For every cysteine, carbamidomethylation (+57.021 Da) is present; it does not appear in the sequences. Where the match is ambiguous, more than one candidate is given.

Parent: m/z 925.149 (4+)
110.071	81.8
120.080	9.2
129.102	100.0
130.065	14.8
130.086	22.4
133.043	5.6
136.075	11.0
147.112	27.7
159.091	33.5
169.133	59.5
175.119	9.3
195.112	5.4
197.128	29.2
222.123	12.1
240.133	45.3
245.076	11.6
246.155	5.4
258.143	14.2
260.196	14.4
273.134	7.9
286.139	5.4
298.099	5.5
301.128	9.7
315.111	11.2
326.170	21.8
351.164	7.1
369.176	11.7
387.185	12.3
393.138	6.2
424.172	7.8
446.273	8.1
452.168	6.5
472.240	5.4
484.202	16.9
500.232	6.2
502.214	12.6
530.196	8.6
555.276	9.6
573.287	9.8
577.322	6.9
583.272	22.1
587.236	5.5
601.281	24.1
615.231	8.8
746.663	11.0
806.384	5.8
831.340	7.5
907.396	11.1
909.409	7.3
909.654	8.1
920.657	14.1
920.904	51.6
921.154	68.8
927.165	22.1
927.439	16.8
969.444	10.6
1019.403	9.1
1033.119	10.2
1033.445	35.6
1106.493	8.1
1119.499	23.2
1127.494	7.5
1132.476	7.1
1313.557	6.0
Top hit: EKEDVPVEM(+15.99)SNGEPGCHYFEQLHYNDMWLK [90%]
Mods: oxidation on M9
Molecular formula: C162H233N41O53S3
Calculated mass: 3696.5960 Da
Explained intensity: 83%
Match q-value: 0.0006
Protein: Protein polybromo-1 (PBRM1, Q86U86)
Position in protein: 1130-1159
Species: Homo sapiens
Measured neutral mass: 3696.567 Da
Order not shown by the fragments: E1-K2, P6-E13, P14-L22, N25-D26
Matched peaks: y1 147.112, y2 260.196, y3 446.273, y4 577.322, y6 806.384, y7 969.444, y8 1106.493, y17++ 1119.499, y17+++ 746.663, y25+++ 1033.119, b2 258.143, b3 387.185, b4 502.214, b5 601.281, y1-H2O 129.102, y1-NH3 130.086, y15-H2O++ 1033.445, b2-H2O 240.133, b3-H2O 369.176, b4-H2O 484.202, b5-H2O 583.272, b8-NH3 909.409, b12-H2O 1313.557, a5 573.287, parent-H2O++++ 920.657, parent-NH3++++ 920.904, internal VP-CO 169.133, internal VP 197.128, internal ED 245.076, internal HY-CO 273.134, internal HY 301.128, internal PGC 315.111, internal PVE 326.170, internal YND 393.138, internal PGCH 452.168, internal KEDV 472.240, internal HYND 530.196, internal PGCHY 615.231, H immonium 110.071, F immonium 120.080, C(cam) immonium 133.043, Y immonium 136.075, W immonium 159.091, parent-NH3++++ iso1 921.154

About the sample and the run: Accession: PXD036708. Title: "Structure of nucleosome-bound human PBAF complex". Sample organism: Homo sapiens. Experimental condition: strain: Expi293F; material: purified recombinant PBAF complex bound to acetylated nucleosome; treatment: DSS cross-linking with ADP-BeF3. The protein sample was treated with trypsin for digestion. Setup: Q Exactive, HCD.